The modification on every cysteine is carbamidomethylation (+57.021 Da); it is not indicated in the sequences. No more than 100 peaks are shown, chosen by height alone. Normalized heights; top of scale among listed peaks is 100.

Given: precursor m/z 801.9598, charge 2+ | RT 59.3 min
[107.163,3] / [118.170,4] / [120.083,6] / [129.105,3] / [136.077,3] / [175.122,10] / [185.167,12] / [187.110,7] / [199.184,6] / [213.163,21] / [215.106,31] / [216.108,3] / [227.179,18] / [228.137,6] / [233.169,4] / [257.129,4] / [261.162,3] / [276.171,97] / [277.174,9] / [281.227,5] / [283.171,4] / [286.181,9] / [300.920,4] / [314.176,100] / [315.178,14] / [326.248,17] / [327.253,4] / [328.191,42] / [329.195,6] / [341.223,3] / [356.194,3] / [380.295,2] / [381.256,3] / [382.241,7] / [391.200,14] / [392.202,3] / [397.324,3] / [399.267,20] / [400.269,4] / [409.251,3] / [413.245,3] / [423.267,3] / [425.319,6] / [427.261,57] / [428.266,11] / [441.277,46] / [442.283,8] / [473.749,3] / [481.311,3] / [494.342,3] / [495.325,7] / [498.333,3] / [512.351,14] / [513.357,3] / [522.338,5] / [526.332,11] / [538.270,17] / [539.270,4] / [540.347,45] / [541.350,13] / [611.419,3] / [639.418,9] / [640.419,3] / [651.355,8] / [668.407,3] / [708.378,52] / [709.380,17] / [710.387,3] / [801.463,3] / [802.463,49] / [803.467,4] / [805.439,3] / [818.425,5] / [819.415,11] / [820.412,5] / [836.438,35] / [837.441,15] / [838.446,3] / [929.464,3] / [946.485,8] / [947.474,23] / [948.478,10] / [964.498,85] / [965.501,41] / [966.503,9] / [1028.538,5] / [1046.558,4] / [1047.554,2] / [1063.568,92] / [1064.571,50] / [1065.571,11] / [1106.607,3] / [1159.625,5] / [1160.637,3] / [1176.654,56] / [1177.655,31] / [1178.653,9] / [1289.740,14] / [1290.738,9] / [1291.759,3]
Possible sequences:
  VDVLLVQQGLFDTR - confident, 99%
Chemical formula: C72H119N19O22
Theoretical neutral mass: 1601.8777 Da
Mass error: +17.0 ppm
Intensity explained: 89%
Bonds covered: 12 of 13
Measured neutral mass: 1601.905 Da
Order not shown by the fragments: V1-D2
Marked peaks: 120.083 (immonium F); 175.122 (y1); 185.167 (internal-VL-CO); 187.110 (a2); 199.184 (internal-LL-CO); 213.163 (internal-VL); 215.106 (b2); 216.108 (b2 isotope); 227.179 (internal-LL); 228.137 (internal-VQ); 233.169 (internal-LF-CO); 257.129 (internal-QQ); 261.162 (internal-LF); 276.171 (y2); 277.174 (y2 isotope); 286.181 (a3); 314.176 (b3); 315.178 (b3 isotope); 326.248 (internal-VLL); 327.253 (internal-VLL isotope); 328.191 (internal-DVL); 329.195 (internal-DVL isotope); 341.223 (internal-LVQ); 391.200 (y3); 392.202 (y3 isotope); 399.267 (a4); 400.269 (a4 isotope); 409.251 (b4-H2O); 425.319 (internal-VLLV); 427.261 (b4); 428.266 (b4 isotope); 441.277 (internal-DVLL); 442.283 (internal-DVLL isotope); 473.749 (y8-H2O^2); 512.351 (a5); 513.357 (a5 isotope); 522.338 (b5-H2O); 538.270 (y4); 539.270 (y4 isotope); 540.347 (b5); 541.350 (b5 isotope); 611.419 (a6); 639.418 (b6); 640.419 (b6 isotope); 651.355 (y5); 708.378 (y6); 709.380 (y6 isotope); 710.387 (y6 2nd isotope); 818.425 (y7-H2O); 819.415 (y7-NH3); 820.412 (y7-NH3 isotope); 836.438 (y7); 837.441 (y7 isotope); 838.446 (y7 2nd isotope); 946.485 (y8-H2O); 947.474 (y8-NH3); 948.478 (y8-NH3 isotope); 964.498 (y8); 965.501 (y8 isotope); 966.503 (y8 2nd isotope); 1063.568 (y9); 1064.571 (y9 isotope); 1065.571 (y9 2nd isotope); 1159.625 (y10-NH3); 1160.637 (y10-NH3 isotope); 1176.654 (y10); 1177.655 (y10 isotope); 1178.653 (y10 2nd isotope); 1289.740 (y11); 1290.738 (y11 isotope)

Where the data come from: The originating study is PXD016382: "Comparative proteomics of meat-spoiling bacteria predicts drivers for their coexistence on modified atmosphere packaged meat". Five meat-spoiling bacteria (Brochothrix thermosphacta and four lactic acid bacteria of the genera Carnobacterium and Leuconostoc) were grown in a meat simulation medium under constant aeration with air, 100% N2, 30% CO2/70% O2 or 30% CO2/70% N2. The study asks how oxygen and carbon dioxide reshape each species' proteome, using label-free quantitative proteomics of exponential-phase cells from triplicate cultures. The sample: material: bacterial cells; medium: meat simulation medium; time: exponential growth phase. Proteins were proteolysed with trypsin. The instrument in this experiment was Q Exactive HF-X; ions were fragmented by HCD.